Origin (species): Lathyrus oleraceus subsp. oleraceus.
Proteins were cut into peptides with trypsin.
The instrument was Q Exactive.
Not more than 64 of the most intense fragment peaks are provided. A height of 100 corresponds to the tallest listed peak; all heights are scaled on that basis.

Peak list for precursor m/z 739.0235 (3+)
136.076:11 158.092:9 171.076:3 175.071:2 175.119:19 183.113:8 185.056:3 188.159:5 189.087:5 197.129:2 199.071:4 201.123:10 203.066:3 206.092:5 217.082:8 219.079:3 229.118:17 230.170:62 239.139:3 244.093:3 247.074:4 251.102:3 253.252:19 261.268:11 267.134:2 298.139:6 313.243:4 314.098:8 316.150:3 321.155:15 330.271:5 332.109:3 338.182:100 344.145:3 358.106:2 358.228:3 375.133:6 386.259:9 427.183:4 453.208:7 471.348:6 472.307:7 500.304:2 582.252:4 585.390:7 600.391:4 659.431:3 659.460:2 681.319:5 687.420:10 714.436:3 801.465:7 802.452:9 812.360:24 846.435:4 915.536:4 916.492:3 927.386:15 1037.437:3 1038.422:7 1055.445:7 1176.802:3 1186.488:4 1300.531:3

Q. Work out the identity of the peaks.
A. y2 = 338.182; tag ion = 230.170; y6 = 812.360; y1 = 175.119; b2 = 229.118; y7 = 927.386; y2-NH3 = 321.155; Imm-Y = 136.076; a2 = 201.123; internal-SELK[+229.1629] = 687.420; y1-NH3 = 158.092; internal-SE = 217.082; internal-DSE-H2O = 314.098; y8-NH3 = 1038.422; internal-K[+229.1629]N = 472.307; internal-LK[+229.1629]N = 585.390; y8 = 1055.445; y3 = 453.208; internal-MQD = 375.133; b3-H2O = 298.139; internal-LK[+229.1629] = 471.348; y5 = 681.319; internal-SE-CO = 189.087; internal-DM = 247.074; y4 = 582.252; internal-SE-H2O = 199.071; b4-H2O = 427.183; b6 = 915.536; internal-ELK[+229.1629] = 600.391; y9 = 1186.488; internal-VED = 344.145; y8-H2O = 1037.437; internal-DS = 203.066; y10 = 1300.531; b3 = 316.150; internal-QD = 244.093; internal-DM-CO = 219.079; internal-DSE = 332.109; internal-ELK[+229.1629]N = 714.436; internal-DS-H2O = 185.056; internal-DS-CO = 175.071

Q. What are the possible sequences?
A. LDSELK[+229.1629]NMQDMVEDYR - 99%